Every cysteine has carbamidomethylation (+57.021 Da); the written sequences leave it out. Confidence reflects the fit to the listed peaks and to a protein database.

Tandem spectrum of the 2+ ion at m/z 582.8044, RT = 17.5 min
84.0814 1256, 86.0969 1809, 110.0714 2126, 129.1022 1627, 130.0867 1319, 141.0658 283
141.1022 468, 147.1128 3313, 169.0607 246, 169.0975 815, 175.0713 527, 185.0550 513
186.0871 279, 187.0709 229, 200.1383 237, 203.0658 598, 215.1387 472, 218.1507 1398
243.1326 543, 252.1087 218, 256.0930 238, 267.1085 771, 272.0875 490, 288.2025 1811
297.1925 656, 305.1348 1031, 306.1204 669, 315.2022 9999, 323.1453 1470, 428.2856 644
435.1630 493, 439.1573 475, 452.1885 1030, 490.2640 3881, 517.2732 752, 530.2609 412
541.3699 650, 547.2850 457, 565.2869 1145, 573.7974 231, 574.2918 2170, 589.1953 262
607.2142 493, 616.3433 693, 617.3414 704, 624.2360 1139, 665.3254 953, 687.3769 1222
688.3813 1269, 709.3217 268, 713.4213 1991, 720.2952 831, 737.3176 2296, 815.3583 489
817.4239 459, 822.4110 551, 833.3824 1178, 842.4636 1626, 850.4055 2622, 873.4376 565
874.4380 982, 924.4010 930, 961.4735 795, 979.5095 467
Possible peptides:
  ANHEGDLLPAK: 99%
Chemical formula: C50H81N15O17 | Error: +0.7 ppm | Backbone bonds with an ion: 9 of 10 | From protein: Uncharacterized protein (NEZAVI_LOCUS11862, A0A9P0HJN3) | Position in protein: 54-64 | Protein's organism: Nezara viridula | Observed mass: 1163.594 Da | Order taken from the database: G5-D6
Peak labels: 147.1128 = y1 | 218.1507 = y2 | 315.2022 = y3 | 428.2856 = y4 | 541.3699 = y5 | 713.4213 = y7 | 842.4636 = y8 | 490.2640 = y9^2 | 547.2850 = y10^2 | 186.0871 = b2 | 323.1453 = b3 | 452.1885 = b4 | 624.2360 = b6 | 737.3176 = b7 | 850.4055 = b8 | 129.1022 = y1-H2O | 130.0867 = y1-NH3 | 200.1383 = y2-H2O | 297.1925 = y3-H2O | 169.0607 = b2-NH3 | 305.1348 = b3-H2O | 306.1204 = b3-NH3 | 435.1630 = b4-NH3 | 607.2142 = b6-NH3 | 720.2952 = b7-NH3 | 833.3824 = b8-NH3 | 709.3217 = a7 | 822.4110 = a8 | 573.7974 = parent-H2O^2 | 574.2918 = parent-NH3^2 | 141.1022 = int. PA-CO | 169.0975 = int. PA | 187.0709 = int. EG | 252.1087 = int. NH | 267.1085 = int. HE | 439.1573 = int. HEGD | 84.0814 = Imm-K-NH3 | 86.0969 = Imm-L/I | 110.0714 = Imm-H

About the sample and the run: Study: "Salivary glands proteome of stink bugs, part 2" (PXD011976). Sample origin: Nezara viridula. Sample details: material: salivary glands; sex and stage: mature female; extract: soluble protein extract, trypsin digest. Digest: trypsin. The peptides were measured on Q Exactive Plus.